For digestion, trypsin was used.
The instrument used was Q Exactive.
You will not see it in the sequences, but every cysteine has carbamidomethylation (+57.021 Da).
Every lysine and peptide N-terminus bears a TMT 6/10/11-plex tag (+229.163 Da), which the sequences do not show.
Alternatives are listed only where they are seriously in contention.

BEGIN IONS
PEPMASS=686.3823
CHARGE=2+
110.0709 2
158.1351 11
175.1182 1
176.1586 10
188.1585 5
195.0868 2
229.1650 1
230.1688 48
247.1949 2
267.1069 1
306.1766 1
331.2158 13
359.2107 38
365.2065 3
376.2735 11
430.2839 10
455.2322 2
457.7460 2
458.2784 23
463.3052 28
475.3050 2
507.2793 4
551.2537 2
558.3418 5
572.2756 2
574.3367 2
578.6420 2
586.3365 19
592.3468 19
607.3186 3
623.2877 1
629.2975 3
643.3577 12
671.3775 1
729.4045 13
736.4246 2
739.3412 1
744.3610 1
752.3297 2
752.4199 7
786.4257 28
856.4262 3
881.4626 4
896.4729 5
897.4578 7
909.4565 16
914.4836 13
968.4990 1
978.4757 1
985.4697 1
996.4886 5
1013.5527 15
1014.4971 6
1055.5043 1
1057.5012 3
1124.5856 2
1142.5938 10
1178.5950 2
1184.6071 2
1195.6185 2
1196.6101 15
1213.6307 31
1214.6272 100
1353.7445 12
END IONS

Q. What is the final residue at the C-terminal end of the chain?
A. The residue is lysine (K).

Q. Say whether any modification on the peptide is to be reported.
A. No, none to report.

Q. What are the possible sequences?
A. EVQGHESK
Estimated confidence: very high

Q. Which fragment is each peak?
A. 376.2735 is y1, 463.3052 is y2, 592.3468 is y3, 729.4045 is y4, 365.2065 is y4++, 786.4257 is y5, 914.4836 is y6, 457.7460 is y6++, 1013.5527 is y7, 507.2793 is y7++, 359.2107 is b1, 458.2784 is b2, 586.3365 is b3, 643.3577 is b4, 909.4565 is b6, 455.2322 is b6++, 996.4886 is b7, 574.3367 is y3-H2O, 896.4729 is y6-H2O, 897.4578 is y6-NH3, 978.4757 is b7-H2O, 331.2158 is a1, 430.2839 is a2, 558.3418 is a3, 881.4626 is a6, 968.4990 is a7, 195.0868 is internal GH, 267.1069 is internal HE, 110.0709 is imm(H), 230.1688 is whole tag

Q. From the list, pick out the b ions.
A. b1, b2, b3, b4, b6 and b7.

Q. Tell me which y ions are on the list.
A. y1, y2, y3, y4, y5, y6 and y7.

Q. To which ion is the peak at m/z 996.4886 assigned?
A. m/z: 996.4886 | Ion: b7 | Description: the first 7 residues (EVQGHES), charge 1+

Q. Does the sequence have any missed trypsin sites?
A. Count: 0.